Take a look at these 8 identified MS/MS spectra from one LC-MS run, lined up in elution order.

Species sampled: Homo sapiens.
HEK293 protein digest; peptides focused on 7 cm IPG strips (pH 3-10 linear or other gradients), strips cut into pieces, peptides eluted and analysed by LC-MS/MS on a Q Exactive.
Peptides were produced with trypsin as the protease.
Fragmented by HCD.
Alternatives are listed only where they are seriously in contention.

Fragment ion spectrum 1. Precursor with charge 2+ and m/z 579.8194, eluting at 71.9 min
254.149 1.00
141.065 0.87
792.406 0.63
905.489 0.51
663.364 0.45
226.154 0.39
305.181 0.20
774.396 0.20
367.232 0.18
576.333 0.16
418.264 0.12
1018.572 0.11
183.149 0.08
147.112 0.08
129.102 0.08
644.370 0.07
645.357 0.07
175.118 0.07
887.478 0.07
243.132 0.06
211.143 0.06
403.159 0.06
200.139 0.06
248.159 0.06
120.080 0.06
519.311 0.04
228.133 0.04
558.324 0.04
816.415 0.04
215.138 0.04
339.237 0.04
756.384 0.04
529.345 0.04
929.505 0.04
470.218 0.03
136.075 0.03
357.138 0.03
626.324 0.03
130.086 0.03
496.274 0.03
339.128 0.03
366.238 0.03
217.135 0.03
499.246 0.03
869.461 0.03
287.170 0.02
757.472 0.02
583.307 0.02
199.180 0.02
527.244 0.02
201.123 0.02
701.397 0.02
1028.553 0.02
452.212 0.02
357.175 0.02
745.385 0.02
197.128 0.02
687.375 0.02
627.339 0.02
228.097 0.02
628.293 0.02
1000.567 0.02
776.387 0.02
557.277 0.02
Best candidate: [+43.0058]-PLLESGTLGTK
Probability: 99%
Intensity explained: 82%; Bond coverage: 10 of 10; Protein: Ubiquitin-like modifier-activating enzyme 1 (UBA1, P22314); Organism: Homo sapiens; Neutral mass: 1157.624 Da; Order taken from the database: none
Annotated peaks:
254.149 1.00 = b2
141.065 0.87 = b1
792.406 0.63 = y8
905.489 0.51 = y9
663.364 0.45 = y7
226.154 0.39 = a2
305.181 0.20 = y3
774.396 0.20 = y8-H2O
367.232 0.18 = b3
576.333 0.16 = y6
418.264 0.12 = y4
1018.572 0.11 = y10
183.149 0.08 = unknown
147.112 0.08 = y1
129.102 0.08 = y1-H2O
644.370 0.07 = unknown
645.357 0.07 = y7-H2O
175.118 0.07 = unknown
887.478 0.07 = y9-H2O
243.132 0.06 = internal LE
211.143 0.06 = unknown
403.159 0.06 = unknown
200.139 0.06 = unknown
248.159 0.06 = y2
120.080 0.06 = unknown
519.311 0.04 = y5
228.133 0.04 = unknown
558.324 0.04 = y6-H2O
816.415 0.04 = unknown
215.138 0.04 = internal TL
339.237 0.04 = a3
756.384 0.04 = unknown
529.345 0.04 = unknown
929.505 0.04 = unknown
470.218 0.03 = unknown
136.075 0.03 = unknown
357.138 0.03 = unknown
626.324 0.03 = unknown
130.086 0.03 = y1-NH3
496.274 0.03 = b4
339.128 0.03 = unknown
366.238 0.03 = unknown
217.135 0.03 = unknown
499.246 0.03 = unknown
869.461 0.03 = unknown
287.170 0.02 = y3-H2O
757.472 0.02 = unknown
583.307 0.02 = b5
199.180 0.02 = unknown
527.244 0.02 = unknown
201.123 0.02 = unknown
701.397 0.02 = unknown
1028.553 0.02 = unknown
452.212 0.02 = unknown
357.175 0.02 = unknown
745.385 0.02 = unknown
197.128 0.02 = internal TL-H2O
687.375 0.02 = unknown
627.339 0.02 = unknown
228.097 0.02 = unknown
628.293 0.02 = unknown
1000.567 0.02 = y10-H2O
776.387 0.02 = unknown
557.277 0.02 = unknown

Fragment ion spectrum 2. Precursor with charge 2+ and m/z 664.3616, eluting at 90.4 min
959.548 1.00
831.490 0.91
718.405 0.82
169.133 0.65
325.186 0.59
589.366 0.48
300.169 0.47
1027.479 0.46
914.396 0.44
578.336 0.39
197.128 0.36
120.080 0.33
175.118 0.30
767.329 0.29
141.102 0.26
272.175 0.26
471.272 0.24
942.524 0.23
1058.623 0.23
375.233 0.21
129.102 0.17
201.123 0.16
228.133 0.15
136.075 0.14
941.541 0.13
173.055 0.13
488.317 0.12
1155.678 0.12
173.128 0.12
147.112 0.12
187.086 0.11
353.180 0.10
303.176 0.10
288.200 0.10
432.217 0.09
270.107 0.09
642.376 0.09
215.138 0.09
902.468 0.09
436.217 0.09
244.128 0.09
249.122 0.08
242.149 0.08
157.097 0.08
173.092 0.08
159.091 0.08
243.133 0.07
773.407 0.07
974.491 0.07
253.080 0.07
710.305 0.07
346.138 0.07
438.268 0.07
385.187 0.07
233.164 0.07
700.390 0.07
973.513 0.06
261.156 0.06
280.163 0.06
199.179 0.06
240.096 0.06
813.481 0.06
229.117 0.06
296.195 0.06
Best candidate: [+43.0058]-EPVQLETLSIR
Probability: 99%
Intensity explained: 62%; Bond coverage: 10 of 10; Protein: Small nuclear ribonucleoprotein Sm D1 (SNRPD1, P62314); Organism: Homo sapiens; Neutral mass: 1326.709 Da; Order taken from the database: none
Annotated peaks:
959.548 1.00 = y8
831.490 0.91 = y7
718.405 0.82 = y6
169.133 0.65 = internal PV-CO
325.186 0.59 = internal PVQ
589.366 0.48 = y5
300.169 0.47 = unknown
1027.479 0.46 = unknown
914.396 0.44 = unknown
578.336 0.39 = y10 2+
197.128 0.36 = internal PV
120.080 0.33 = unknown
175.118 0.30 = y1
767.329 0.29 = unknown
141.102 0.26 = unknown
272.175 0.26 = unknown
471.272 0.24 = y8-H2O 2+
942.524 0.23 = y8-NH3
1058.623 0.23 = y9
375.233 0.21 = y3
129.102 0.17 = unknown
201.123 0.16 = internal LS
228.133 0.15 = internal VQ
136.075 0.14 = unknown
941.541 0.13 = y8-H2O
173.055 0.13 = b1
488.317 0.12 = y4
1155.678 0.12 = y10
173.128 0.12 = internal LS-CO
147.112 0.12 = unknown
187.086 0.11 = unknown
353.180 0.10 = unknown
303.176 0.10 = unknown
288.200 0.10 = y2
432.217 0.09 = unknown
270.107 0.09 = b2
642.376 0.09 = unknown
215.138 0.09 = internal TL
902.468 0.09 = unknown
436.217 0.09 = unknown
244.128 0.09 = unknown
249.122 0.08 = unknown
242.149 0.08 = internal QL
157.097 0.08 = unknown
173.092 0.08 = unknown
159.091 0.08 = unknown
243.133 0.07 = internal LE
773.407 0.07 = unknown
974.491 0.07 = unknown
253.080 0.07 = unknown
710.305 0.07 = unknown
346.138 0.07 = unknown
438.268 0.07 = internal PVQL
385.187 0.07 = unknown
233.164 0.07 = unknown
700.390 0.07 = y6-H2O
973.513 0.06 = unknown
261.156 0.06 = unknown
280.163 0.06 = unknown
199.179 0.06 = unknown
240.096 0.06 = unknown
813.481 0.06 = y7-H2O
229.117 0.06 = unknown
296.195 0.06 = unknown

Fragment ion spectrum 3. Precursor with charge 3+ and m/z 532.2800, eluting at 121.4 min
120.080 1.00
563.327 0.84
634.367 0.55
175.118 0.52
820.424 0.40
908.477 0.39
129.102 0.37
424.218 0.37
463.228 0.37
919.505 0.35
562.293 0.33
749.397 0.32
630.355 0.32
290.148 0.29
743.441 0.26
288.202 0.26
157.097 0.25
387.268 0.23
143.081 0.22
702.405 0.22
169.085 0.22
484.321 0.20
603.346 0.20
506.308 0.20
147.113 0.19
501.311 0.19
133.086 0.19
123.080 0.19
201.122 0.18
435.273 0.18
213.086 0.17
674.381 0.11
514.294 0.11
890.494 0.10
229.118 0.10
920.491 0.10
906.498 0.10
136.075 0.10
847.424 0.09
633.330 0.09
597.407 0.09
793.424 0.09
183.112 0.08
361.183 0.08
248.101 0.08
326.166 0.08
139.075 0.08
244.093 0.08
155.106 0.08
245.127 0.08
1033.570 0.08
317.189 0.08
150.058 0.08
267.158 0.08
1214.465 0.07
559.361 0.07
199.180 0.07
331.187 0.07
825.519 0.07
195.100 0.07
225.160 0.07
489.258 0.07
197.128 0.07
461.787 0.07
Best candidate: [+43.0058]-APVEHVVADAGAFLR
Probability: 99%
Intensity explained: 40%; Bond coverage: 9 of 14; Protein: RNA-binding protein NOB1 (NOB1, Q9ULX3); Organism: Homo sapiens; Neutral mass: 1593.818 Da; Order taken from the database: A1-V6
Annotated peaks:
120.080 1.00 = imm. F
563.327 0.84 = y5
634.367 0.55 = y6
175.118 0.52 = y1
820.424 0.40 = y8
908.477 0.39 = unknown
129.102 0.37 = unknown
424.218 0.37 = unknown
463.228 0.37 = internal PVEH
919.505 0.35 = y9
562.293 0.33 = unknown
749.397 0.32 = y7
630.355 0.32 = unknown
290.148 0.29 = unknown
743.441 0.26 = unknown
288.202 0.26 = y2
157.097 0.25 = unknown
387.268 0.23 = unknown
143.081 0.22 = unknown
702.405 0.22 = unknown
169.085 0.22 = unknown
484.321 0.20 = unknown
603.346 0.20 = unknown
506.308 0.20 = y4
147.113 0.19 = unknown
501.311 0.19 = unknown
133.086 0.19 = unknown
123.080 0.19 = unknown
201.122 0.18 = unknown
435.273 0.18 = y3
213.086 0.17 = unknown
674.381 0.11 = unknown
514.294 0.11 = unknown
890.494 0.10 = unknown
229.118 0.10 = unknown
920.491 0.10 = unknown
906.498 0.10 = unknown
136.075 0.10 = unknown
847.424 0.09 = unknown
633.330 0.09 = unknown
597.407 0.09 = unknown
793.424 0.09 = unknown
183.112 0.08 = unknown
361.183 0.08 = unknown
248.101 0.08 = unknown
326.166 0.08 = unknown
139.075 0.08 = unknown
244.093 0.08 = internal DAG
155.106 0.08 = unknown
245.127 0.08 = unknown
1033.570 0.08 = unknown
317.189 0.08 = unknown
150.058 0.08 = unknown
267.158 0.08 = unknown
1214.465 0.07 = unknown
559.361 0.07 = unknown
199.180 0.07 = unknown
331.187 0.07 = unknown
825.519 0.07 = unknown
195.100 0.07 = unknown
225.160 0.07 = unknown
489.258 0.07 = unknown
197.128 0.07 = unknown
461.787 0.07 = unknown

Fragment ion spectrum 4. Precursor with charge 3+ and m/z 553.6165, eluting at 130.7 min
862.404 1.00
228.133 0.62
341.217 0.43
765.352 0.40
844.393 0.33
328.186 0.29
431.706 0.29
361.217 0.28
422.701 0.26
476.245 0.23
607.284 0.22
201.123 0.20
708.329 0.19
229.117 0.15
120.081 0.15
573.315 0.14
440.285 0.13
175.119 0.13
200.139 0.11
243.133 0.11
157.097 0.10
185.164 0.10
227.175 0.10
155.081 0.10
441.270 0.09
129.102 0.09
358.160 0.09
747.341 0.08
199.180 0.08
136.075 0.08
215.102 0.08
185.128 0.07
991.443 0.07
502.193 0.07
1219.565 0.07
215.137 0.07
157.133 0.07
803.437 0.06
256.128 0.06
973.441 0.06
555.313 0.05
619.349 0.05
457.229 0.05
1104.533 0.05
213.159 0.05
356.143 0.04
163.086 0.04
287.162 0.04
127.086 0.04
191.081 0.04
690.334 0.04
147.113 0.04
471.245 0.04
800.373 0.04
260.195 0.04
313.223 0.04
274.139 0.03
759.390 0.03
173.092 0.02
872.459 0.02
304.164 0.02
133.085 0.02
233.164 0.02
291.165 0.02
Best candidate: [+43.0058]-AILVDLEPGTMDSVR
Probability: 99%
Intensity explained: 83%; Bond coverage: 12 of 14; Neutral mass: 1657.828 Da; Order taken from the database: A1-I2, S13-V14
Annotated peaks:
862.404 1.00 = y8
228.133 0.62 = b2
341.217 0.43 = b3
765.352 0.40 = y7
844.393 0.33 = y8-H2O
328.186 0.29 = internal LVD
431.706 0.29 = y8 2+
361.217 0.28 = y3
422.701 0.26 = y8-H2O 2+
476.245 0.23 = y4
607.284 0.22 = y5
201.123 0.20 = internal DL-CO
708.329 0.19 = y6
229.117 0.15 = internal DL
120.081 0.15 = unknown
573.315 0.14 = unknown
440.285 0.13 = b4
175.119 0.13 = y1
200.139 0.11 = a2
243.133 0.11 = internal LE
157.097 0.10 = unknown
185.164 0.10 = internal LV-CO
227.175 0.10 = internal IL
155.081 0.10 = internal PG
441.270 0.09 = internal ILVD
129.102 0.09 = unknown
358.160 0.09 = internal DLE
747.341 0.08 = y7-H2O
199.180 0.08 = internal IL-CO
136.075 0.08 = unknown
215.102 0.08 = internal VD
185.128 0.07 = unknown
991.443 0.07 = y9
502.193 0.07 = internal PGTMD
1219.565 0.07 = y11
215.137 0.07 = internal LE-CO
157.133 0.07 = unknown
803.437 0.06 = unknown
256.128 0.06 = internal PGT
973.441 0.06 = y9-H2O
555.313 0.05 = b5
619.349 0.05 = unknown
457.229 0.05 = internal VDLE
1104.533 0.05 = y10
213.159 0.05 = internal LV
356.143 0.04 = unknown
163.086 0.04 = unknown
287.162 0.04 = unknown
127.086 0.04 = internal PG-CO
191.081 0.04 = unknown
690.334 0.04 = unknown
147.113 0.04 = unknown
471.245 0.04 = unknown
800.373 0.04 = unknown
260.195 0.04 = unknown
313.223 0.04 = a3
274.139 0.03 = unknown
759.390 0.03 = unknown
173.092 0.02 = unknown
872.459 0.02 = unknown
304.164 0.02 = unknown
133.085 0.02 = unknown
233.164 0.02 = unknown
291.165 0.02 = unknown

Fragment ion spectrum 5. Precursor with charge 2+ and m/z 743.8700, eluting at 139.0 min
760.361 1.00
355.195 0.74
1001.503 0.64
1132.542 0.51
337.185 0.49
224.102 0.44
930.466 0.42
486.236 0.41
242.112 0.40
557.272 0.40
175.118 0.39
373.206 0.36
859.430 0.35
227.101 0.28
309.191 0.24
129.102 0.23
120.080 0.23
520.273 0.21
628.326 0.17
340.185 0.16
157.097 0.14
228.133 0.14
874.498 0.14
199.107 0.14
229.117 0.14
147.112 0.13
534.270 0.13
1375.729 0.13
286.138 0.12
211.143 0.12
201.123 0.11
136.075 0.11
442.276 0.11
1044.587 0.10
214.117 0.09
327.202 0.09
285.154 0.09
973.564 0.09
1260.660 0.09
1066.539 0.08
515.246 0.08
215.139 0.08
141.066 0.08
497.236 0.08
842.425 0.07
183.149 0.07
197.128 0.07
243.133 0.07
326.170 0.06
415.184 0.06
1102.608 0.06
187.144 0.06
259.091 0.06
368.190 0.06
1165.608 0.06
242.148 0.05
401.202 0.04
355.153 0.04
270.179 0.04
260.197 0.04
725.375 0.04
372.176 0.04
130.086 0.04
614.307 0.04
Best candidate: [+43.0058]-PTLMAAVPEIMDR
Probability: 99%
Intensity explained: 65%; Bond coverage: 9 of 12; Neutral mass: 1485.725 Da; Order taken from the database: P8-E9, I10-D12
Annotated peaks:
760.361 1.00 = y6
355.195 0.74 = b3
1001.503 0.64 = y9
1132.542 0.51 = y10
337.185 0.49 = b3-H2O
224.102 0.44 = b2-H2O
930.466 0.42 = y8
486.236 0.41 = b4
242.112 0.40 = b2
557.272 0.40 = b5
175.118 0.39 = y1
373.206 0.36 = unknown
859.430 0.35 = y7
227.101 0.28 = internal PE
309.191 0.24 = unknown
129.102 0.23 = unknown
120.080 0.23 = unknown
520.273 0.21 = unknown
628.326 0.17 = unknown
340.185 0.16 = internal PEI
157.097 0.14 = unknown
228.133 0.14 = unknown
874.498 0.14 = unknown
199.107 0.14 = internal PE-CO
229.117 0.14 = unknown
147.112 0.13 = unknown
534.270 0.13 = y4
1375.729 0.13 = unknown
286.138 0.12 = unknown
211.143 0.12 = unknown
201.123 0.11 = unknown
136.075 0.11 = unknown
442.276 0.11 = unknown
1044.587 0.10 = unknown
214.117 0.09 = a2
327.202 0.09 = a3
285.154 0.09 = unknown
973.564 0.09 = unknown
1260.660 0.09 = unknown
1066.539 0.08 = unknown
515.246 0.08 = unknown
215.139 0.08 = internal TL
141.066 0.08 = b1
497.236 0.08 = unknown
842.425 0.07 = unknown
183.149 0.07 = unknown
197.128 0.07 = internal VP
243.133 0.07 = internal EI
326.170 0.06 = internal VPE
415.184 0.06 = unknown
1102.608 0.06 = unknown
187.144 0.06 = internal TL-CO
259.091 0.06 = unknown
368.190 0.06 = unknown
1165.608 0.06 = unknown
242.148 0.05 = internal AAV
401.202 0.04 = unknown
355.153 0.04 = unknown
270.179 0.04 = unknown
260.197 0.04 = unknown
725.375 0.04 = unknown
372.176 0.04 = unknown
130.086 0.04 = unknown
614.307 0.04 = y11-H2O 2+

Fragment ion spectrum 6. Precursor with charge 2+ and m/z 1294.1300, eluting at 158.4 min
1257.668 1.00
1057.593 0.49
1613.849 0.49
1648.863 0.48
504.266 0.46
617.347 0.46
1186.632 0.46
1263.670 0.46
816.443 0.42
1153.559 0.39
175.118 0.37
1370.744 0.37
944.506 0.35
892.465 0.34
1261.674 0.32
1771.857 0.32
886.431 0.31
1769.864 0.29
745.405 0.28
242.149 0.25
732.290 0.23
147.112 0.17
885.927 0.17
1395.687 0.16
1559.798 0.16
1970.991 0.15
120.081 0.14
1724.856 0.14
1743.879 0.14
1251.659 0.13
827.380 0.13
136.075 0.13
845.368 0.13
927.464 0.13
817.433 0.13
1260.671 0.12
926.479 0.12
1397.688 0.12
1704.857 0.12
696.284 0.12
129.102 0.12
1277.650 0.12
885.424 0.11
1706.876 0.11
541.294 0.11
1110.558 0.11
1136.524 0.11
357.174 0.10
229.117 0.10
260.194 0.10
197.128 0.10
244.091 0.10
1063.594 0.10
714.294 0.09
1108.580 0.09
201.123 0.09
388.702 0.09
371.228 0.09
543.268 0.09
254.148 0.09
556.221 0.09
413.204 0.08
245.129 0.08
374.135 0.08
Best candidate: LDGETTDLQ[+0.9840]DQIAELQAQIDELK
Probability: 90%
Could also be: LDGETTDLQDQIAELQAQIDELK as its M+1 isotope, 5%
A deamidated peptide is hard to tell from a heavier isotope of the unmodified one.
Intensity explained: 53%; Bond coverage: 15 of 22; Protein: Myosin-10 (MYH10, P35580); Organism: Homo sapiens; Neutral mass: 2586.245 Da; Order taken from the database: L1-D2, G3-T6, L8-Q9, D10-Q11, D20-E21
Annotated peaks for the leading candidate:
1257.668 1.00 = y11
1057.593 0.49 = y9
1613.849 0.49 = y14
1648.863 0.48 = unknown
504.266 0.46 = y4
617.347 0.46 = y5
1186.632 0.46 = y10
1263.670 0.46 = unknown
816.443 0.42 = y7
1153.559 0.39 = unknown
175.118 0.37 = unknown
1370.744 0.37 = y12
944.506 0.35 = y8
892.465 0.34 = unknown
1261.674 0.32 = unknown
1771.857 0.32 = b16
886.431 0.31 = unknown
1769.864 0.29 = unknown
745.405 0.28 = y6
242.149 0.25 = internal QI
732.290 0.23 = b7
147.112 0.17 = y1
885.927 0.17 = unknown
1395.687 0.16 = unknown
1559.798 0.16 = unknown
1970.991 0.15 = y17
120.081 0.14 = unknown
1724.856 0.14 = y15-H2O
1743.879 0.14 = unknown
1251.659 0.13 = unknown
827.380 0.13 = b8-H2O
136.075 0.13 = unknown
845.368 0.13 = unknown
927.464 0.13 = y8-NH3
817.433 0.13 = unknown
1260.671 0.12 = unknown
926.479 0.12 = y8-H2O
1397.688 0.12 = unknown
1704.857 0.12 = unknown
696.284 0.12 = unknown
129.102 0.12 = y1-H2O
1277.650 0.12 = unknown
885.424 0.11 = unknown
1706.876 0.11 = unknown
541.294 0.11 = unknown
1110.558 0.11 = unknown
1136.524 0.11 = unknown
357.174 0.10 = internal DQI
229.117 0.10 = b2
260.194 0.10 = y2
197.128 0.10 = unknown
244.091 0.10 = internal DQ
1063.594 0.10 = unknown
714.294 0.09 = b7-H2O
1108.580 0.09 = unknown
201.123 0.09 = a2
388.702 0.09 = unknown
371.228 0.09 = y3-H2O
543.268 0.09 = unknown
254.148 0.09 = unknown
556.221 0.09 = unknown
413.204 0.08 = unknown
245.129 0.08 = unknown
374.135 0.08 = unknown

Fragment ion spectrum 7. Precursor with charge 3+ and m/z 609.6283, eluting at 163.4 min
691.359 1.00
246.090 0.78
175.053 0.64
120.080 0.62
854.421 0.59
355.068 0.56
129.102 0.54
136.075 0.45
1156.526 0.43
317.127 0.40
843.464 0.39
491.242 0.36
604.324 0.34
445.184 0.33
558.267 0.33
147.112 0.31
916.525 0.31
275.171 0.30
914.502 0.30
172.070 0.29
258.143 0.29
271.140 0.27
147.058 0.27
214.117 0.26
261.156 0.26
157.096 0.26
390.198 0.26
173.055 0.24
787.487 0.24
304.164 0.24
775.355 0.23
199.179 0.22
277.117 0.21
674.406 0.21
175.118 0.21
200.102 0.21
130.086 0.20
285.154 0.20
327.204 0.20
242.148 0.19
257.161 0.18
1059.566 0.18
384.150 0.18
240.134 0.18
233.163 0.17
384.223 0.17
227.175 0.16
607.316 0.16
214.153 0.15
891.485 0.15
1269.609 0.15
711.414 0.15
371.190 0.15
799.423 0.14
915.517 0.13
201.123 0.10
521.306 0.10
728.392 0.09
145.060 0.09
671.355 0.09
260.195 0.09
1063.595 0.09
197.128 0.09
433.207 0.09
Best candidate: [+43.0058]-MAAQIIGNMYSLTDQK
Probability: 99%
Intensity explained: 59%; Bond coverage: 13 of 15; Protein: Stalled ribosome sensor GCN1 (GCN1, Q92616); Organism: Homo sapiens; Neutral mass: 1825.863 Da; Order taken from the database: G7-M9
Annotated peaks:
691.359 1.00 = y6
246.090 0.78 = b2
175.053 0.64 = b1
120.080 0.62 = unknown
854.421 0.59 = y7
355.068 0.56 = unknown
129.102 0.54 = y1-H2O
136.075 0.45 = imm. Y
1156.526 0.43 = y10
317.127 0.40 = b3
843.464 0.39 = unknown
491.242 0.36 = y4
604.324 0.34 = y5
445.184 0.33 = b4
558.267 0.33 = b5
147.112 0.31 = y1
916.525 0.31 = unknown
275.171 0.30 = y2
914.502 0.30 = unknown
172.070 0.29 = internal GN
258.143 0.29 = y2-NH3
271.140 0.27 = internal AAQ
147.058 0.27 = a1
214.117 0.26 = unknown
261.156 0.26 = unknown
157.096 0.26 = unknown
390.198 0.26 = y3
173.055 0.24 = unknown
787.487 0.24 = unknown
304.164 0.24 = unknown
775.355 0.23 = unknown
199.179 0.22 = internal II-CO
277.117 0.21 = unknown
674.406 0.21 = unknown
175.118 0.21 = unknown
200.102 0.21 = internal AQ
130.086 0.20 = y1-NH3
285.154 0.20 = internal IGN
327.204 0.20 = unknown
242.148 0.19 = internal QI
257.161 0.18 = y2-H2O
1059.566 0.18 = unknown
384.150 0.18 = unknown
240.134 0.18 = unknown
233.163 0.17 = unknown
384.223 0.17 = internal AAQI
227.175 0.16 = internal II
607.316 0.16 = unknown
214.153 0.15 = internal QI-CO
891.485 0.15 = unknown
1269.609 0.15 = y11
711.414 0.15 = unknown
371.190 0.15 = unknown
799.423 0.14 = unknown
915.517 0.13 = unknown
201.123 0.10 = internal SL
521.306 0.10 = unknown
728.392 0.09 = unknown
145.060 0.09 = unknown
671.355 0.09 = b6
260.195 0.09 = unknown
1063.595 0.09 = unknown
197.128 0.09 = unknown
433.207 0.09 = unknown

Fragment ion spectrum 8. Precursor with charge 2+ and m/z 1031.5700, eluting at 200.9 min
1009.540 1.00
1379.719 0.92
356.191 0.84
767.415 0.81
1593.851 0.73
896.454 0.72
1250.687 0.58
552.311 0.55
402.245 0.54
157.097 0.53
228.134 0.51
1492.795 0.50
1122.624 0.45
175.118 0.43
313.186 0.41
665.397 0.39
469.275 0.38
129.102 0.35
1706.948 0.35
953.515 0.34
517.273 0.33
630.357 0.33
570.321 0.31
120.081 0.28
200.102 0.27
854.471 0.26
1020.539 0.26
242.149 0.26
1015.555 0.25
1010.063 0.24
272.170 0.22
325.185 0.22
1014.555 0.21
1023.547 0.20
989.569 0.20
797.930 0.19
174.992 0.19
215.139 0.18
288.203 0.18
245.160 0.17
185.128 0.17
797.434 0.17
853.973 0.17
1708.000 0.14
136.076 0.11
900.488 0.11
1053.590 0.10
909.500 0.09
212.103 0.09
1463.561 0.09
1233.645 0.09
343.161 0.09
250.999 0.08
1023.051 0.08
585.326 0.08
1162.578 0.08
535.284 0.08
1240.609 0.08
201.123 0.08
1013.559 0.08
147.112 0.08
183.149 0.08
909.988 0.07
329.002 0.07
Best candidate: [+43.0058]-LAQLTLEQILEHLDNLR
Probability: 90%
Intensity explained: 78%; Bond coverage: 16 of 16; Protein: Integrator complex subunit 3 (INTS3, Q68E01); Organism: Homo sapiens; Neutral mass: 2061.125 Da; Order taken from the database: none
Annotated peaks:
1009.540 1.00 = y8
1379.719 0.92 = y11
356.191 0.84 = b3
767.415 0.81 = y6
1593.851 0.73 = y13
896.454 0.72 = y7
1250.687 0.58 = y10
552.311 0.55 = b5-H2O
402.245 0.54 = y3
157.097 0.53 = b1
228.134 0.51 = b2
1492.795 0.50 = y12
1122.624 0.45 = y9
175.118 0.43 = y1
313.186 0.41 = internal AQL
665.397 0.39 = b6-H2O
469.275 0.38 = b4
129.102 0.35 = a1
1706.948 0.35 = y14
953.515 0.34 = y16 2+
517.273 0.33 = y4
630.357 0.33 = y5
570.321 0.31 = b5
120.081 0.28 = unknown
200.102 0.27 = internal AQ
854.471 0.26 = y14 2+ isotope
1020.539 0.26 = unknown
242.149 0.26 = internal QL
1015.555 0.25 = unknown
1010.063 0.24 = unknown
272.170 0.22 = unknown
325.185 0.22 = unknown
1014.555 0.21 = unknown
1023.547 0.20 = unknown
989.569 0.20 = unknown
797.930 0.19 = y13 2+ isotope
174.992 0.19 = unknown
215.139 0.18 = internal LT
288.203 0.18 = y2
245.160 0.17 = unknown
185.128 0.17 = unknown
797.434 0.17 = y13 2+
853.973 0.17 = y14 2+
1708.000 0.14 = unknown
136.076 0.11 = unknown
900.488 0.11 = unknown
1053.590 0.10 = b9
909.500 0.09 = y15-NH3 2+
212.103 0.09 = unknown
1463.561 0.09 = unknown
1233.645 0.09 = y10-NH3
343.161 0.09 = internal LDN
250.999 0.08 = unknown
1023.051 0.08 = parent-NH3 2+
585.326 0.08 = unknown
1162.578 0.08 = unknown
535.284 0.08 = unknown
1240.609 0.08 = unknown
201.123 0.08 = unknown
1013.559 0.08 = unknown
147.112 0.08 = unknown
183.149 0.08 = unknown
909.988 0.07 = unknown
329.002 0.07 = unknown